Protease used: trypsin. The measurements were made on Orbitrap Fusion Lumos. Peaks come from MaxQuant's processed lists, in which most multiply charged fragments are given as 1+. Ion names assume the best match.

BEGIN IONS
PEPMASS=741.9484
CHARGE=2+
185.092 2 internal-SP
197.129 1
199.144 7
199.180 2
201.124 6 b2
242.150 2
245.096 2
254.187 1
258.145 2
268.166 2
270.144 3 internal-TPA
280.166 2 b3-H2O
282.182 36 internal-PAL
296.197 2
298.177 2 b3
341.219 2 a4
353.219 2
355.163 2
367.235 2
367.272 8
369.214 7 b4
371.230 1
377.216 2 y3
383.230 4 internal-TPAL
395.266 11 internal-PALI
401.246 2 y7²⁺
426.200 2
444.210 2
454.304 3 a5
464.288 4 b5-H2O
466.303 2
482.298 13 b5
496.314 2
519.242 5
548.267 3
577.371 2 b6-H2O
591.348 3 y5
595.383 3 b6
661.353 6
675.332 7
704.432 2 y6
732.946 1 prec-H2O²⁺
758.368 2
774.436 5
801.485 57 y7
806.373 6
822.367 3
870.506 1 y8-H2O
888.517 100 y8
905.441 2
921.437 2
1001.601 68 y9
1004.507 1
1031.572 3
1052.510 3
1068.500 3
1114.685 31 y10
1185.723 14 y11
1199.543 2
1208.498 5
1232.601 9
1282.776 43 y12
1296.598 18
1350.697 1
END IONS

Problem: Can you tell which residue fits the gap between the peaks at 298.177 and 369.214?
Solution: Gap of 71.037 observed, consistent with residue mass 71.037 for alanine (A).

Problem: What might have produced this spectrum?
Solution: VTPALISPITITTR
Conf.: 99%

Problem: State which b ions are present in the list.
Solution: b2, b3, b4, b5 and b6.

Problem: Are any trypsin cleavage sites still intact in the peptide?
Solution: No missed sites.

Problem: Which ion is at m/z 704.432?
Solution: You are looking at y6 at m/z 704.432, which corresponds to the last 6 residues (ITITTR), charge 1+.